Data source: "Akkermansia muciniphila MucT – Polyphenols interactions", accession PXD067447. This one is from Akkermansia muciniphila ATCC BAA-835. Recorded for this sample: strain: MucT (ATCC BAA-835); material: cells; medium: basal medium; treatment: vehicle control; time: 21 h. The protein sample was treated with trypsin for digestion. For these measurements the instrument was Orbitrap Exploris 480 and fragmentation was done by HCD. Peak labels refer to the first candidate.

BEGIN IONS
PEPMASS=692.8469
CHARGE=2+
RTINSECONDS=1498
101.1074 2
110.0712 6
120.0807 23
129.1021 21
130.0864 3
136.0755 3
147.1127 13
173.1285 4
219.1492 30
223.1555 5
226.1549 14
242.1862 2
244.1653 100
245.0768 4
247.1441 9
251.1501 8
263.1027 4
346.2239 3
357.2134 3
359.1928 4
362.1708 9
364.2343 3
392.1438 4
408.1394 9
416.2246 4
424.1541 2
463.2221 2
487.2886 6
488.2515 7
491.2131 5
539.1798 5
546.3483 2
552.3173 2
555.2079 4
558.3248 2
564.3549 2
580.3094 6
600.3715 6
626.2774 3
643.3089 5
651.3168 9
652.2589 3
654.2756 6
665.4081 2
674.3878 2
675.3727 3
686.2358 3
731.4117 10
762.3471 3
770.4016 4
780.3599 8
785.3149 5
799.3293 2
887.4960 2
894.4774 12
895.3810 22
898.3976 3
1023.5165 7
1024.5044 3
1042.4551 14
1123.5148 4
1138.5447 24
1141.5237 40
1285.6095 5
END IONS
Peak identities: 101.1074 immonium K; 120.0807 immonium F; 129.1021 y1-H2O; 130.0864 y1-NH3; 136.0755 immonium Y; 147.1127 y1; 219.1492 a2; 226.1549 y2-H2O; 242.1862 LK internal; 244.1653 y2; 245.0768 DE internal; 247.1441 b2; 263.1027 FD internal; 357.2134 LKD internal; 359.1928 y3; 362.1708 b3; 392.1438 FDE internal; 408.1394 DEY internal; 424.1541 EYM internal; 463.2221 a4; 487.2886 y4; 488.2515 MLKD internal; 491.2131 b4; 539.1798 DEYM internal; 555.2079 FDEY internal; 600.3715 y5; 626.2774 a5; 643.3089 y10++; 654.2756 b5; 731.4117 y6; 785.3149 b6; 894.4774 y7; 898.3976 b7; 1023.5165 y8; 1123.5148 b9-H2O; 1138.5447 y9; 1141.5237 b9; 1285.6095 y10
Best candidate: VFDEYMLKDPK (99%)
Formula: C64H97N13O19S
Intensity explained: 77%
Bonds covered: 10 of 10
Order not fixed by the main ion series: none